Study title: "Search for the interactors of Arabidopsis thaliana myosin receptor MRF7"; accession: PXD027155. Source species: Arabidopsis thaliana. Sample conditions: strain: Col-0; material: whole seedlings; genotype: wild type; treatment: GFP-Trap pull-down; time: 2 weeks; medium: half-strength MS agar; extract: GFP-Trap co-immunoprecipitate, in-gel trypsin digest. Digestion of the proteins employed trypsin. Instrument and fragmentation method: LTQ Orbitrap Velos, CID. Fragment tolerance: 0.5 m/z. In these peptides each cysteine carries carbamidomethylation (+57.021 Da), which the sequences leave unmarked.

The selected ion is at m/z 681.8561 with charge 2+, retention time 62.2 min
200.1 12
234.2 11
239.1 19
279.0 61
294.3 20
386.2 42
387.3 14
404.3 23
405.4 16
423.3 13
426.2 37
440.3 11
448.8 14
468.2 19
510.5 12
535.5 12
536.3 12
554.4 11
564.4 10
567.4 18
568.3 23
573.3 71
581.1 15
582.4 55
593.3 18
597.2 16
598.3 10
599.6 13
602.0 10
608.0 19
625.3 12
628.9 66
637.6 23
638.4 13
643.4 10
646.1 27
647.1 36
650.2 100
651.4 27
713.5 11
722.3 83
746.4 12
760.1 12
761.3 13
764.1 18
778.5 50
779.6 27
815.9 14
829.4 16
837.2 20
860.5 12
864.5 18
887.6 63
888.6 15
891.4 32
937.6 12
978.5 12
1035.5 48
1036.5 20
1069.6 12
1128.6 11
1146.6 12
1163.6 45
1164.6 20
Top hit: AQQGSLQGGLEFK
Chance of being right: 99%
Also possible: n/a
Molecular formula: C59H95N17O20
Share of listed intensity explained: 34%
Cleavages seen: 9 of 12
Observed mass: 1361.698 Da
Annotation: 294.3: y2; 423.3: y3; 593.3: y5; 650.2: y6; 778.5: y7; 891.4: y8; 978.5: y9; 1035.5: y10; 1163.6: y11; 582.4: y11²⁺; 200.1: b2; 713.5: b7; 1069.6: b11; 761.3: y7-NH3; 568.3: b6-NH3; 779.6: y7 isotope; 1036.5: y10 isotope; 1164.6: y11 isotope